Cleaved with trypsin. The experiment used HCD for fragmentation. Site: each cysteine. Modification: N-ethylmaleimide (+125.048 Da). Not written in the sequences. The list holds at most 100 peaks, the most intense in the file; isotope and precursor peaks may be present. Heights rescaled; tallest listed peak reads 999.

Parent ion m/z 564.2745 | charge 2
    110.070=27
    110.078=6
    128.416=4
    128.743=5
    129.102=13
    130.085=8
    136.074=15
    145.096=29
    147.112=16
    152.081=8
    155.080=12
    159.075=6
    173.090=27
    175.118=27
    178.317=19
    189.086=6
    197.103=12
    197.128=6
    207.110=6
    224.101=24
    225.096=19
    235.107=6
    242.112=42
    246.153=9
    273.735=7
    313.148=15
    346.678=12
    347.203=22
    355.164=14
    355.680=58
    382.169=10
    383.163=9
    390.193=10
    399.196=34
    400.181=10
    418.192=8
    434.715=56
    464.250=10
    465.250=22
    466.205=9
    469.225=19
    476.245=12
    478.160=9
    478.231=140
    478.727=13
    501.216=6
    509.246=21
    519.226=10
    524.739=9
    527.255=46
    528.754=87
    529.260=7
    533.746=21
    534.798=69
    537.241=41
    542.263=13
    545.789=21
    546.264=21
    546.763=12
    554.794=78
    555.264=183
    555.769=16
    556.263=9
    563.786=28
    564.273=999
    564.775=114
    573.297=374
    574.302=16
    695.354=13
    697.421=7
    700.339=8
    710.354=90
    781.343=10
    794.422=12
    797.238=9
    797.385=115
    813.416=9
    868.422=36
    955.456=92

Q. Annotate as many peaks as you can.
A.
y1+ +R	175.118
y2+ +A	246.153
y3+ +T	347.203
y4+ +E	476.245
y5+ +P	573.297
y6+ +H	710.354
y6++	355.680
y7+ +S	797.385
y7++	399.196
y8+ +A	868.422
y8++	434.715
y9+ +S	955.456
y9++	478.231
y10++ +T	528.754
b2+ +AT	173.090
b5+ +SAS	418.192
b8+ +HPE	781.343
y6-H2O++	346.678
y7-H2O++	390.193
y9-H2O++	469.225
b2-H2O+	155.080
b3-H2O+	242.112
b4-H2O+	313.148
b5-H2O+	400.181
b6-H2O+	537.241
b8-H2O++	382.169
a2+	145.096
parent-H2O++	555.264
parent++	564.273
internal SA	159.075
internal TS	189.086
internal SH-CO	197.103
internal SH	225.096
internal SASH	383.163
imm. H	110.070
y10++ 13C	529.260
parent-H2O++ 13C	555.769
parent++ 13C	564.775
y5+ 13C	574.302

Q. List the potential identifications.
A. ATSASHPETAR
Match probability: 0.99

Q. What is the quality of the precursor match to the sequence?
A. That is an error of -2.0 ppm, since the calculated m/z is 564.2756.

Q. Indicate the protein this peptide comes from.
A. RHTO0S13e02454g1_1 (RHTO0S_13e02454g, A0A061BBW7, Rhodotorula toruloides), residues 19 to 29 (not unique: other genes encoding it, 2).

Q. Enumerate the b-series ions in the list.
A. b2, b5 and b8.

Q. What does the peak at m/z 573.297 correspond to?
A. The peak at m/z 573.297 comes from y5+, that is, the last 5 residues (PETAR), charge 1+.